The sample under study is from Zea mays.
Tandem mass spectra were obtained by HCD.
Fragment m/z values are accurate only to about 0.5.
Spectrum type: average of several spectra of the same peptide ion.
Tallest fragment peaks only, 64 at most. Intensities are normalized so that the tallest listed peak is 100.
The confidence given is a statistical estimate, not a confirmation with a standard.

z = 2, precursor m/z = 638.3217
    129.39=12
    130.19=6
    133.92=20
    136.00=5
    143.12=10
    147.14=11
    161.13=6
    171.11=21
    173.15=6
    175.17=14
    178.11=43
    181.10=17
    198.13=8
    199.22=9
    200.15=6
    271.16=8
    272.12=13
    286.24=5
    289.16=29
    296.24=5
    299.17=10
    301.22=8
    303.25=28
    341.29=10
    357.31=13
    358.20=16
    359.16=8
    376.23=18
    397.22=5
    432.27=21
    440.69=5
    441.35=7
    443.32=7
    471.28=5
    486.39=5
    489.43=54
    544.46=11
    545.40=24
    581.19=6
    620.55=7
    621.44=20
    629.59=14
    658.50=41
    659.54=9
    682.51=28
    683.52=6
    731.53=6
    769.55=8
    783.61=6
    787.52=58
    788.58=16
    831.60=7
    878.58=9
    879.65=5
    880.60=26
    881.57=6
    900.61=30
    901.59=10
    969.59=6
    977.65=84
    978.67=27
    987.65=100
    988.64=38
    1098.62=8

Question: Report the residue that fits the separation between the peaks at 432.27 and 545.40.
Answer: With a residue mass of 113.08, leucine or isoleucine (L/I) matches the gap of 113.13.

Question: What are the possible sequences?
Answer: C[+57.0215]QSLELIEQR
Est. probability: 0.99
Close rivals: -

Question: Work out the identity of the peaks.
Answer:
m/z 175.17: y1
m/z 271.16: b2-H2O
m/z 272.12: b2-NH3
m/z 286.24: y2-NH3
m/z 289.16: b2
m/z 303.25: y2
m/z 358.20: b3-H2O
m/z 376.23: b3
m/z 432.27: y3
m/z 471.28: b4-H2O
m/z 489.43: b4
m/z 545.40: y4
m/z 629.59: p-H2O^2
m/z 658.50: y5
m/z 659.54: y5 iso1
m/z 731.53: b6
m/z 769.55: y6-H2O
m/z 787.52: y6
m/z 788.58: y6 iso1
m/z 900.61: y7
m/z 901.59: y7 iso1
m/z 969.59: y8-H2O
m/z 987.65: y8
m/z 988.64: y8 iso1
m/z 1098.62: y9-NH3

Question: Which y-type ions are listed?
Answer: y1, y2, y3, y4, y5, y6, y7 and y8.

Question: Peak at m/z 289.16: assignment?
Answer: The peak at m/z 289.16 is assigned to b2, which represents the first 2 residues (CQ), charge 1+.

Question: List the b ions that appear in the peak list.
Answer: b2, b3, b4 and b6.